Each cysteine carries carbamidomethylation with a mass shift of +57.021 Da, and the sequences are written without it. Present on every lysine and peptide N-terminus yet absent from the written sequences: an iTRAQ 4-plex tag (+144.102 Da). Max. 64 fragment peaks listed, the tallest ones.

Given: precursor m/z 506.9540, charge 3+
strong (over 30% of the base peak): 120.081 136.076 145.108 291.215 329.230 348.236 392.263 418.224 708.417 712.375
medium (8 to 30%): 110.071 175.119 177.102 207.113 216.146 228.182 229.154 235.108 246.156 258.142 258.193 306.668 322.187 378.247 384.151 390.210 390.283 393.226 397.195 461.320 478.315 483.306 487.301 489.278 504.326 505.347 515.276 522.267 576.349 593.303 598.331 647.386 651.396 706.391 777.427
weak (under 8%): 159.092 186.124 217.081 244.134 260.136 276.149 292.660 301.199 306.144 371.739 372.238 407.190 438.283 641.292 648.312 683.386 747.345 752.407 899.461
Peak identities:
imm. F	120.081
intact tag	145.108
b1	216.146
y1	291.215
b2	329.230
internal PGDN	384.151
y2	390.283
b4	483.306
y3-NH3	487.301
y3	504.326
b5	598.331
y4	651.396
y5	708.417
b6	712.375
Top hit: ALPGDNVGFNVK
Conf.: almost certain, 99%
Calculated mass: 1517.8446 Da; Intensity explained: 38%; Bonds covered: 10 of 11; Stretches of unproven order: P3-G4

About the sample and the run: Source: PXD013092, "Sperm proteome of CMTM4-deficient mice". Sample species: Mus musculus. Recorded for this sample: material: sperm; itraq mix: Cmtm4 knockout and wild type. Peptides were generated by digestion with trypsin. The mass spectrometer was Q Exactive.